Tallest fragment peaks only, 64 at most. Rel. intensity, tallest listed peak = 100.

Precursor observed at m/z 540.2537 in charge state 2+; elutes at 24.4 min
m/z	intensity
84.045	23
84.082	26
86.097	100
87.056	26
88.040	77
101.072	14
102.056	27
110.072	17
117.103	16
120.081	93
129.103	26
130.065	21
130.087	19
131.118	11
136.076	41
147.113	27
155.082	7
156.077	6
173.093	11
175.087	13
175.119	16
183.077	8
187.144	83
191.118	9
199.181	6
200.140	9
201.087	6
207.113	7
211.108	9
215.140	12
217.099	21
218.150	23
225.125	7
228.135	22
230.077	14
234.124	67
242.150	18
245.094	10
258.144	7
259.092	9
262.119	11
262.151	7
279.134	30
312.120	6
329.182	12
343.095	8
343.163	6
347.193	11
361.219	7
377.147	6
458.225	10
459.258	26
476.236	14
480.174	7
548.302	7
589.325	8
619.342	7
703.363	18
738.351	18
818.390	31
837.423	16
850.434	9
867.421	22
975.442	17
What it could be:
1. NFDNIEEAK (0.99)
Mods: none
Matched intensity: 53%
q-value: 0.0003
Order not shown by the fragments: N1-F2
Explained peaks:
84.045	23	immonium E-H2O
84.082	26	immonium K-NH3
86.097	100	immonium L/I
87.056	26	a1
88.040	77	immonium D
101.072	14	unknown
102.056	27	immonium E
110.072	17	unknown
117.103	16	unknown
120.081	93	immonium F
129.103	26	y1-H2O
130.065	21	unknown
130.087	19	y1-NH3
131.118	11	unknown
136.076	41	unknown
147.113	27	y1
155.082	7	unknown
156.077	6	unknown
173.093	11	unknown
175.087	13	unknown
175.119	16	unknown
183.077	8	unknown
187.144	83	unknown
191.118	9	unknown
199.181	6	unknown
200.140	9	y2-H2O
201.087	6	unknown
207.113	7	unknown
211.108	9	unknown
215.140	12	unknown
217.099	21	unknown
218.150	23	y2
225.125	7	unknown
228.135	22	unknown
230.077	14	unknown
234.124	67	a2
242.150	18	unknown
245.094	10	b2-NH3
258.144	7	unknown
259.092	9	unknown
262.119	11	b2
262.151	7	unknown
279.134	30	unknown
312.120	6	unknown
329.182	12	y3-H2O
343.095	8	unknown
343.163	6	internal-DNI
347.193	11	y3
361.219	7	unknown
377.147	6	b3
458.225	10	y4-H2O
459.258	26	unknown
476.236	14	y4
480.174	7	unknown
548.302	7	unknown
589.325	8	y5
619.342	7	unknown
703.363	18	y6
738.351	18	unknown
818.390	31	y7
837.423	16	unknown
850.434	9	unknown
867.421	22	unknown
975.442	17	unknown

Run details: Digestion was done with trypsin. Precursors were fragmented using HCD.